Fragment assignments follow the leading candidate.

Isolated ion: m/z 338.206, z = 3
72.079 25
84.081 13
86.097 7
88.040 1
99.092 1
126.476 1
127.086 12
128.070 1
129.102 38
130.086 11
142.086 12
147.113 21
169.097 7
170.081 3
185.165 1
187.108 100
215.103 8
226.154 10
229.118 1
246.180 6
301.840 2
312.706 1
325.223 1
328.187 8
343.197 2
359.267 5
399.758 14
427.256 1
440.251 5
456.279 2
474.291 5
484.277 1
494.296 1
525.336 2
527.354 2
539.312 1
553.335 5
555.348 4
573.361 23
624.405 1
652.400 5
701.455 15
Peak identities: 147.11 is y1; 246.18 is y2; 359.27 is y3; 474.29 is y4; 573.36 is y5; 701.46 is y6; 399.76 is y7++; 215.10 is b2; 440.25 is b4; 129.10 is y1-H2O; 130.09 is y1-NH3; 456.28 is y4-H2O; 555.35 is y5-H2O; 88.04 is a1; 187.11 is a2; 226.15 is internal PK; 229.12 is internal DL; 325.22 is internal VPK; 328.19 is internal VDL; 343.20 is internal KVD; 427.26 is internal VDLV; 553.34 is internal PKVDL; 652.40 is internal PKVDLV; 72.08 is immonium V; 84.08 is immonium K-NH3; 86.10 is immonium L/I
Proposed peptide: DVPKVDLVK - very high
Molecular formula: C46H81N11O14
Monoisotopic mass: 1011.5964 Da
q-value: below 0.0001
From protein: Thioredoxin domain-containing protein (SMACR_01003, A0A8S8ZHF7)
Species: Sordaria macrospora
Precursor neutral mass: 1011.596 Da
Residues whose order the peaks leave open: D1-V2

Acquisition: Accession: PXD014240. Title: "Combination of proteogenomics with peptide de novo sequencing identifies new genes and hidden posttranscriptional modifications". The sample comes from Sordaria macrospora. Proteins were proteolysed with trypsin.